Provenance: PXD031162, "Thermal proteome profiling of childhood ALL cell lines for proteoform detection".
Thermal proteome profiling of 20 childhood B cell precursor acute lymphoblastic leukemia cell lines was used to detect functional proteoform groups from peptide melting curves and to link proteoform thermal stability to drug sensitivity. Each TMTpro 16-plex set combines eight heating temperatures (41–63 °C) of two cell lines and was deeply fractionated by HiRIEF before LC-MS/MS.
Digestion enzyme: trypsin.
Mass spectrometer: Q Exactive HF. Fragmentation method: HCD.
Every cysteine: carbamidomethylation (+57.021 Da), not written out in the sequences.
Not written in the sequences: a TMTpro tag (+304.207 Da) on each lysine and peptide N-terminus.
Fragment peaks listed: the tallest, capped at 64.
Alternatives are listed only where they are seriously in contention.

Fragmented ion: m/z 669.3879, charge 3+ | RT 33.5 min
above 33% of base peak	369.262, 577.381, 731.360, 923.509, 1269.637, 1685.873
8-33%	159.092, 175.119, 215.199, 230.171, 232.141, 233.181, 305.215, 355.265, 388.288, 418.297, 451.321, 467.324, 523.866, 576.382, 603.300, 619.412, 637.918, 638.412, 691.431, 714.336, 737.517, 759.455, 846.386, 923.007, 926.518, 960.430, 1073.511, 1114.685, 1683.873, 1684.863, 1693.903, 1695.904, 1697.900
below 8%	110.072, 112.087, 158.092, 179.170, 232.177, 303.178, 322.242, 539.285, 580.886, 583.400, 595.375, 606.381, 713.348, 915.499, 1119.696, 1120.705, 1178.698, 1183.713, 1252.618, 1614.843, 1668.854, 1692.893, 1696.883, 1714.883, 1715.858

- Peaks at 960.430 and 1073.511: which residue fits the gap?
  Gap: 113.081 | Match: leucine or isoleucine (L/I) | Residue mass: 113.084

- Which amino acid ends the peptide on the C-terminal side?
  R, arginine.

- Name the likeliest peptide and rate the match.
  KPVLNDQNWAGR
Chance of being right: 99%

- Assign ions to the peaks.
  [(112.087, "imm. R-17"), (158.092, "y1-17"), (159.092, "imm. W"), (175.119, "y1"), (232.141, "y2"), (303.178, "y3"), (305.215, "cleaved tag"), (369.262, "b1^2"), (467.324, "b3^2"), (523.866, "b4^2"), (539.285, "int PVLND"), (580.886, "b5^2"), (603.300, "y5"), (714.336, "y6-17"), (731.360, "y6"), (737.517, "b1"), (759.455, "b8^2"), (846.386, "y7"), (960.430, "y8"), (1073.511, "y9"), (1252.618, "y11-17"), (1269.637, "y11")]

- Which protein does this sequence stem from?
  Protein EVI2B (EVI2B, P34910), residues 230 to 241.

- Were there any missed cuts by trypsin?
  No missed sites.

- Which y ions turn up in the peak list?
  y1, y2, y3, y5, y6, y7, y8, y9 and y11.

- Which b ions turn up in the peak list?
  b1, b3, b4, b5 and b8.